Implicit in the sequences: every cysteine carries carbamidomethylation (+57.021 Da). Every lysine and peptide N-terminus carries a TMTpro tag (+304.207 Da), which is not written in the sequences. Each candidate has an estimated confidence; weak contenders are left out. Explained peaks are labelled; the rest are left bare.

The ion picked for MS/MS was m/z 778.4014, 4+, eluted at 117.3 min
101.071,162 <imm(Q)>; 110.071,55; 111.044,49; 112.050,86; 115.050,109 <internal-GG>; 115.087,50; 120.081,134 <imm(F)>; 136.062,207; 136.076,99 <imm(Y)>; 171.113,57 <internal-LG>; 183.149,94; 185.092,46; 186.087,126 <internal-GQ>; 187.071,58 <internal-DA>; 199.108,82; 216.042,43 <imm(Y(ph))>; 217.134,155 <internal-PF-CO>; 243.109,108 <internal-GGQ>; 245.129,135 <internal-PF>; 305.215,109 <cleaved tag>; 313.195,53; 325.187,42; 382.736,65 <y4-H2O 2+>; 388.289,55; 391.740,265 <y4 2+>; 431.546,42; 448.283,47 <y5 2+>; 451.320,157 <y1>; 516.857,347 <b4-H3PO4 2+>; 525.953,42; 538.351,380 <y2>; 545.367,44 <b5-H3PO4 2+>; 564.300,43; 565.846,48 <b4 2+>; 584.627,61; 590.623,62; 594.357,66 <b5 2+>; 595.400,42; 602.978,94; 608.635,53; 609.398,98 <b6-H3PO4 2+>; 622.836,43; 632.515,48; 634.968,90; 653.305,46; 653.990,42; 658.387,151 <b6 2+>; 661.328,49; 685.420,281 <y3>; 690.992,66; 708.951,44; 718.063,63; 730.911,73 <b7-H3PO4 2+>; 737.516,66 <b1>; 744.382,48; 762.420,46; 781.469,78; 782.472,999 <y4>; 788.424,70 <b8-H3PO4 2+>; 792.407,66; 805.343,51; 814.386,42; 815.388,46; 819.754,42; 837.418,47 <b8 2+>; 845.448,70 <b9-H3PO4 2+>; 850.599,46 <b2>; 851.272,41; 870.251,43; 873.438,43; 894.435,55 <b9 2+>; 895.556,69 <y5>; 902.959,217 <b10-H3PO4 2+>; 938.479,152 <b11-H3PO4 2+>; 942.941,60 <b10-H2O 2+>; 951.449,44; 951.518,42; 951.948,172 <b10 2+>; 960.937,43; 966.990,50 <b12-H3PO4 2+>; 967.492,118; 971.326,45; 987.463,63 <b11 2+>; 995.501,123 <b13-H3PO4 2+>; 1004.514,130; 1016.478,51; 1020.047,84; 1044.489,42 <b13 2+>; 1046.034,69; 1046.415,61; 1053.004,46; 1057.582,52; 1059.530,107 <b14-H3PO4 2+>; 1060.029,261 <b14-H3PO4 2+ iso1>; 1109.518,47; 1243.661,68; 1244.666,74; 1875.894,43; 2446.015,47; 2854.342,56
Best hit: KLS[+79.9663]LGQY[+79.9663]DNDAGGQLPFSK
How sure: very high, 99%
Elemental formula: C114[13C]21H217N27[15N]6O45P2
Calculated mass: 3109.5708 Da
Share of listed intensity explained: 64%
Bonds covered: 15 of 18
Protein: Tensin-3 (TNS3, Q68CZ2)
Measured neutral mass: 3109.576 Da

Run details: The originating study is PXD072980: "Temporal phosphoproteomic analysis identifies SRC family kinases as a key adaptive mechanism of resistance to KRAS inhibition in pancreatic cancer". The sample derives from Homo sapiens. Sample conditions: material: pancreatic cancer cells. Protease: trypsin. Fragmentation was carried out by HCD, with Orbitrap Exploris 480 as the instrument.